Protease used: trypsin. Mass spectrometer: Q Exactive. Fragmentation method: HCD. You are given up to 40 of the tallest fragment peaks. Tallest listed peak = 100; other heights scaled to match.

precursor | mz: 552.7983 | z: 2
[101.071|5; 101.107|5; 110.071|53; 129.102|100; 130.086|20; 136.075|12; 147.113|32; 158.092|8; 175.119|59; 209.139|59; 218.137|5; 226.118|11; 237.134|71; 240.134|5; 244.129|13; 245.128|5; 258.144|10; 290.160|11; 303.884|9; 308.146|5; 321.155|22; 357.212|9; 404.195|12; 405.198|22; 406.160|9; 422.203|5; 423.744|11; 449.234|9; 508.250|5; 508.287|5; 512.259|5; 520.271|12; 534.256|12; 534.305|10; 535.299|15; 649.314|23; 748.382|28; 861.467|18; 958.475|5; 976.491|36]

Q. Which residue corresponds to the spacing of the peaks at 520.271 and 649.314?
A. Delta = 129.043; match: glutamate (E) (residue mass 129.043).

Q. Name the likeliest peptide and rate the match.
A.
#1 KDIVEASSQK, probability 99%

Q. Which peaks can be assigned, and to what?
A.
147.113  y1 +K
449.234  y4 +SSQ
520.271  y5 +A
649.314  y6 +E
748.382  y7 +V
861.467  y8 +I
976.491  y9 +D
244.129  b2 +KD
357.212  b3 +I
958.475  b9
129.102  y1-H2O
130.086  y1-NH3
258.144  y2-NH3
226.118  b2-H2O
101.107  a1
101.071  immonium Q

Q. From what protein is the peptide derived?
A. Cap-specific mRNA (nucleoside-2'-O-)-methyltransferase 1 (CMTR1, Q8N1G2), residues 114 to 123.